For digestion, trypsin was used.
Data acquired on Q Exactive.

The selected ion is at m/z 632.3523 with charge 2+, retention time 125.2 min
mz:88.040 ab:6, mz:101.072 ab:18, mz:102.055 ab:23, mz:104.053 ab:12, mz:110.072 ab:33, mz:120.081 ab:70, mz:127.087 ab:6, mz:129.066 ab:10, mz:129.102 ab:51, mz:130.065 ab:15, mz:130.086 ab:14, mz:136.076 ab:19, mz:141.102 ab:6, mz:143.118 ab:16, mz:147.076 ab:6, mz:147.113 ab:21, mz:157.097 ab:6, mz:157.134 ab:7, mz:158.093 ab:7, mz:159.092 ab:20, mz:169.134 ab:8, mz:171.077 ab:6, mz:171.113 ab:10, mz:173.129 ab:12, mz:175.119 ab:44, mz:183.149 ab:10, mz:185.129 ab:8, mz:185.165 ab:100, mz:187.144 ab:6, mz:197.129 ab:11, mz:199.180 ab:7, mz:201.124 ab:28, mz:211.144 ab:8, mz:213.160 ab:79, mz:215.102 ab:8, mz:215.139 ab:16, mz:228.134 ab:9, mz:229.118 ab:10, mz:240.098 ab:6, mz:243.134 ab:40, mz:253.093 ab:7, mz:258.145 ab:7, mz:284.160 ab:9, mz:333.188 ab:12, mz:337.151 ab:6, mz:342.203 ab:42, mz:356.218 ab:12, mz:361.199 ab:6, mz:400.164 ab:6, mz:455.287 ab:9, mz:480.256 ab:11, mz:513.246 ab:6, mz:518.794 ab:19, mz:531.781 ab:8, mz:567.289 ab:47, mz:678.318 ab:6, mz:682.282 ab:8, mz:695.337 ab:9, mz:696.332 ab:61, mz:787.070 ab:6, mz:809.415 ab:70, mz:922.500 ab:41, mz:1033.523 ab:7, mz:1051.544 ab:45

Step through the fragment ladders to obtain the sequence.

The precursor, m/z 632.3523 with charge state 2+, has neutral mass 1262.690 Da.

Reading the y ions from the C-terminus, with water plus a proton (19.018) as the start:
y1 175.119: +156.101 = R
y3 333.188: +158.069 = a gap (could be A + S, or G + T, in either order)
y4 480.256: +147.068 = F
y5 567.289: +87.033 = S
y6 696.332: +129.043 = E
y7 809.415: +113.083 = L/I
y8 922.500: +113.085 = L/I
y9 1051.544: +129.044 = E
Delta (MH+ - last y): 212.15 = a gap (could be L/I + V, in either order)

b-ion series, N-terminus onward, starting at 1.007 (a proton):
b2 213.160: +212.153 = a gap (could be L/I + V, in either order)
b3 342.203: +129.043 = E
b4 455.287: +113.084 = L/I

From these steps alone: {212.153}ELLESF{158.069}R. L is written for L/I.

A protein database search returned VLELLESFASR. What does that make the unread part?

212.153 = VL (calculated 212.152)
158.069 = AS (calculated 158.069)
The peptide's calculated mass is 1262.687 Da.

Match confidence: high, 99%
Ions assigned:
| m/z | ion |
|---|---|
| 175.12 | y1 |
| 333.19 | y3 |
| 480.26 | y4 |
| 567.29 | y5 |
| 696.33 | y6 |
| 809.42 | y7 |
| 922.50 | y8 |
| 1051.54 | y9 |
| 213.16 | b2 |
| 342.20 | b3 |
| 455.29 | b4 |
| 158.09 | y1-NH3 |
| 678.32 | y6-H2O |
| 1033.52 | y9-H2O |
| 185.17 | a2 |
| 215.14 | internal LE-CO |
| 243.13 | internal LE |
| 356.22 | internal LEL |
| 102.06 | immonium E |
| 120.08 | immonium F |